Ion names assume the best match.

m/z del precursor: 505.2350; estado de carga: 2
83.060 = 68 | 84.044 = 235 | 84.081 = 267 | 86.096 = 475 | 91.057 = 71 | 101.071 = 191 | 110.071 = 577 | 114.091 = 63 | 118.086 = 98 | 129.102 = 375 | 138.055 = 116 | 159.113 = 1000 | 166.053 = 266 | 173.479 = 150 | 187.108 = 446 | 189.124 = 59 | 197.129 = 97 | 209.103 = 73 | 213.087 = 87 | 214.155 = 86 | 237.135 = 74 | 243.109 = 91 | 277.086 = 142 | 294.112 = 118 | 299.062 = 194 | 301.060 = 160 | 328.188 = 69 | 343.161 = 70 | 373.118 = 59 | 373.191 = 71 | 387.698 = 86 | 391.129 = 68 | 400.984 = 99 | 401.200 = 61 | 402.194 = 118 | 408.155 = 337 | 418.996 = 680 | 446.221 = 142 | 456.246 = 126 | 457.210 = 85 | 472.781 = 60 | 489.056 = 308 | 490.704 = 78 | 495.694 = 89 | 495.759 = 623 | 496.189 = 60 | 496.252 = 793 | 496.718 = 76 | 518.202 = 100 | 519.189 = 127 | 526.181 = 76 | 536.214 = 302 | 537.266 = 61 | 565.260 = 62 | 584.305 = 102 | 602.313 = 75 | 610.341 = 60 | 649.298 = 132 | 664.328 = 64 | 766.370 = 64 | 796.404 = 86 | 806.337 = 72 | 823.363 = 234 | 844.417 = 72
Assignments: {"y1 +M[+15.9949]": 166.053, "y2 +Q": 294.112, "y3 +N": 408.155, "y4 +Q": 536.214, "y5 +I": 649.298, "y7 +SS": 823.363, "b2 +SV": 187.108, "b6": 602.313, "b8 +NQ": 844.417, "y2-NH3": 277.086, "y3-NH3": 391.129, "y4-H2O": 518.202, "y4-NH3": 519.189, "y7-NH3": 806.337, "b4-H2O": 343.161, "b5-H2O": 456.246, "b6-H2O": 584.305, "a2": 159.113, "prec-NH3++": 496.718, "imm Q-NH3": 84.044, "imm L/I": 86.096, "imm Q": 101.071}
Proposed sequence: SVSSIQNQM[+15.9949] (0.99)
Mods: oxidation on M9
Molecular formula: C39H68N12O17S
Calculated mass: 1008.4546 Da
Error: +0.8 ppm
Matched intensity: 42%
Backbone bonds with an ion: 6 of 8
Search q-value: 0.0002
From protein: CDC42 small effector protein 2 (CDC42SE2, Q9NRR3)
Position in protein: 52-60
Taxon: Homo sapiens
Measured neutral mass: 1008.455 Da

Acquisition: Origin (species): Homo sapiens. Recorded for this sample: run type: fraction series; strain: SK-N-MC expressing HLA-A*02:01; material: cells; health: Ewing sarcoma; treatment: interferon gamma; dose: 100 IU/mL; time: 24 h; extract: HLA class I peptides (bb7.2 immunoprecipitation); fraction: 2. The peptides were not produced by a protease digestion step. Data were collected with HCD fragmentation on Orbitrap Fusion.